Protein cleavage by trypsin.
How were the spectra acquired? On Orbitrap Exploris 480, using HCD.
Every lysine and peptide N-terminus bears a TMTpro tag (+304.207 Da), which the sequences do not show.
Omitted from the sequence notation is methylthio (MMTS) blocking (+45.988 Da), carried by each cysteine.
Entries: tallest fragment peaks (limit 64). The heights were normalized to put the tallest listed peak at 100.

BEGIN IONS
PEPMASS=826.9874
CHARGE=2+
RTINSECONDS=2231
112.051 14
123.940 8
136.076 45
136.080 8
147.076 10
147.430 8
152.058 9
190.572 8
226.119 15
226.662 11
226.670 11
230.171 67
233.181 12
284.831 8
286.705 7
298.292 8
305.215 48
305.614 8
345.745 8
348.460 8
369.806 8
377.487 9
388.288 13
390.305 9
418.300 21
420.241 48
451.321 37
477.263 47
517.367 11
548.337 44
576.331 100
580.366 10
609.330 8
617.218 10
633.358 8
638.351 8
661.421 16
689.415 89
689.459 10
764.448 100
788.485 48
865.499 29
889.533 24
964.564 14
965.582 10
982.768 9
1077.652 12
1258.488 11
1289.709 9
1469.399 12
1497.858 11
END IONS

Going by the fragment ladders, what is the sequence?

A neutral mass of 1651.960 Da follows from the precursor at m/z 826.9874 with charge 2+.

We read the y series from the C-terminus, starting from water plus a proton (19.018):
y1 451.321: +432.303 = K(+304.21)
y2 580.366: +129.045 = E
y4 764.448: +184.082 = maybe P + S; order not shown
y5 865.499: +101.051 = T
y6 964.564: +99.065 = V
y7 1077.652: +113.088 = L/I
What remains between the final y ion and the whole peptide (MH+)? 575.32 = maybe D + R, after taking off the terminal +304.21; order not shown

Take a proton (1.007) as the start and read the b series from the N-terminus:
b1 420.241: +419.234 = D with the terminal +304.21
b2 477.263: +57.022 = G
b3 576.331: +99.068 = V
b4 689.415: +113.084 = L/I
b5 788.485: +99.070 = V
b6 889.533: +101.048 = T

Together the steps give DGVLVT<gap 184.082>EK, with each open stretch written as its mass. Leu and Ile weigh the same, so both are written L.

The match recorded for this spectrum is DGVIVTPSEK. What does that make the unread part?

Gap 184.082 -> PS (184.085)
The whole peptide comes to 1651.964 Da, against 1651.960 measured.

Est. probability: 99%
Marked peaks: 305.22 is cleaved tag; 420.24 is b1; 451.32 is y1; 477.26 is b2; 548.34 is a3; 576.33 is b3; 580.37 is y2; 661.42 is a4; 689.42 is b4; 764.45 is y4; 788.49 is b5; 865.50 is y5; 889.53 is b6; 964.56 is y6; 1077.65 is y7